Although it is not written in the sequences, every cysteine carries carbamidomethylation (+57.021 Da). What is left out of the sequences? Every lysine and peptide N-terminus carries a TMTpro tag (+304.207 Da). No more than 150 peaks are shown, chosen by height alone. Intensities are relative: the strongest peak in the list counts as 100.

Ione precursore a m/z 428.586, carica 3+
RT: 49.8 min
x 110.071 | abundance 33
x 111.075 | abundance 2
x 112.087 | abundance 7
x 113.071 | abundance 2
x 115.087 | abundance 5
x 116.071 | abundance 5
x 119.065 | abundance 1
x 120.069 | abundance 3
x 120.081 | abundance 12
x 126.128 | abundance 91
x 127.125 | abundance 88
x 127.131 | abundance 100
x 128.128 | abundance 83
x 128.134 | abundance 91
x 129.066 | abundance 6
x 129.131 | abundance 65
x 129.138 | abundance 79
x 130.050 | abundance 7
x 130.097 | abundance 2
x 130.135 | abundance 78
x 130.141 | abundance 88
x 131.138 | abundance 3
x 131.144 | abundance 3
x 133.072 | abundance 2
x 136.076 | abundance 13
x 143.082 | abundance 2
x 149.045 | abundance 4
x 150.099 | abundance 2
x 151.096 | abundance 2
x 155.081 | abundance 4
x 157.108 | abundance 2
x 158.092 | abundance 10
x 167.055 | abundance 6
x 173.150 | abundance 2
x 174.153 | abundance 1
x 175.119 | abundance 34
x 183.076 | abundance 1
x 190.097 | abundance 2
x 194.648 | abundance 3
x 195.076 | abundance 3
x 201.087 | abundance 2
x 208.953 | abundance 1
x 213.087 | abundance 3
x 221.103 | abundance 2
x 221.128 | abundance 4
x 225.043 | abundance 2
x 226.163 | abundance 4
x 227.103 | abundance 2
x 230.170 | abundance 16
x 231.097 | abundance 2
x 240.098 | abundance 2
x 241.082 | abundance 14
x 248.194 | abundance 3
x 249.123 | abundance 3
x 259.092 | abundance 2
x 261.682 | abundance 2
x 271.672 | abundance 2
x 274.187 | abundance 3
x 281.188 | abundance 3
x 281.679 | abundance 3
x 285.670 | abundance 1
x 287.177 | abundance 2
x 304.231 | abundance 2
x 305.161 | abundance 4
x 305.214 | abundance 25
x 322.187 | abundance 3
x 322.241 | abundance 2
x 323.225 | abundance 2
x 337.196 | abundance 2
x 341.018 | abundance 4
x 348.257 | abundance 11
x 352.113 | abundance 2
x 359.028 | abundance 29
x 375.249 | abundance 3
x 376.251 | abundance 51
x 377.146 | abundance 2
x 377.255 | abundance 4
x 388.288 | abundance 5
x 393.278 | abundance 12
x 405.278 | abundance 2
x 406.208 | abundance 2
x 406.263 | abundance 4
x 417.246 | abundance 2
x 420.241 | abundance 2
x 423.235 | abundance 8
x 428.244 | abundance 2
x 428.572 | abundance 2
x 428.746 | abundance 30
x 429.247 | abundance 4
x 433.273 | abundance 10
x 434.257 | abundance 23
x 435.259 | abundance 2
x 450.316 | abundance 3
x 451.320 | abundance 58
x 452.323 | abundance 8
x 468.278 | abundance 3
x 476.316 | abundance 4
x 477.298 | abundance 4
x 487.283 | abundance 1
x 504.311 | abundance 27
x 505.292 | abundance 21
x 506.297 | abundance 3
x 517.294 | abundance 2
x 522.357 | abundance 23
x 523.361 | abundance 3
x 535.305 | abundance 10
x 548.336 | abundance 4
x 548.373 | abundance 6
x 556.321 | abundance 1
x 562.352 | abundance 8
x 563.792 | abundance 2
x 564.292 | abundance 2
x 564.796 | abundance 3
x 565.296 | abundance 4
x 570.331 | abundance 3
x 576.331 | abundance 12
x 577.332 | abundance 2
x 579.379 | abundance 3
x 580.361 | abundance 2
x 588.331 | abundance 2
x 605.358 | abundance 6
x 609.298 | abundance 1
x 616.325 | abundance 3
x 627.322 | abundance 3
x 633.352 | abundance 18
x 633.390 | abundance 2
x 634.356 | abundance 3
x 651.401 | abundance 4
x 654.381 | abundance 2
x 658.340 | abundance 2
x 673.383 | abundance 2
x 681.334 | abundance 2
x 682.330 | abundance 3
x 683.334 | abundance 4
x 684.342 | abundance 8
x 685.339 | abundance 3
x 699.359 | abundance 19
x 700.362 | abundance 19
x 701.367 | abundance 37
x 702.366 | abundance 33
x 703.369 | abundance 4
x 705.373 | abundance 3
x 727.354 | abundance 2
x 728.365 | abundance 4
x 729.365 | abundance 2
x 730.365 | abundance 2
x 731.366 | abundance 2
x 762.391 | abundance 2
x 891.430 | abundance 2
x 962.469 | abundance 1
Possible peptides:
1) AAGEEAK (0.95)
Formula: C43[13C]14H96N10[15N]4O18
Theoretical neutral mass: 1282.7378 Da
Explained intensity: 60%
Cleavages seen: 5 of 6
Protein: Autism susceptibility gene 2 protein (AUTS2, Q8WXX7)
Residues: 928-934
Measured neutral mass: 1282.736 Da
Residues the ladder does not order: A2-G3
Ions assigned: y1 451.320, y1++ 226.163, y2 522.357, y2++ 261.682, y3 651.401, b1 376.251, b3 504.311, b4 633.352, b5 762.391, y3-H2O 633.390, a1 348.257, a3 476.316, a4 605.358, cleaved tag 305.214, reporter ion 126.128, reporter ion 127.125, reporter ion 127.131, reporter ion 128.128, reporter ion 128.134, reporter ion 129.131, reporter ion 129.138, reporter ion 130.135, reporter ion 130.141, reporter ion 131.138, reporter ion 131.144, b1 isotope 377.255, y1 isotope 452.323, y2 isotope 523.361, b4 isotope 634.356

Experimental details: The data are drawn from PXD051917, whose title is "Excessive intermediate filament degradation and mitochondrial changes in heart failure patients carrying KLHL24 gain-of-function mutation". Sample from Homo sapiens. Proteins were digested with trypsin. Acquisition details: instrument Orbitrap Exploris 480, fragmentation HCD.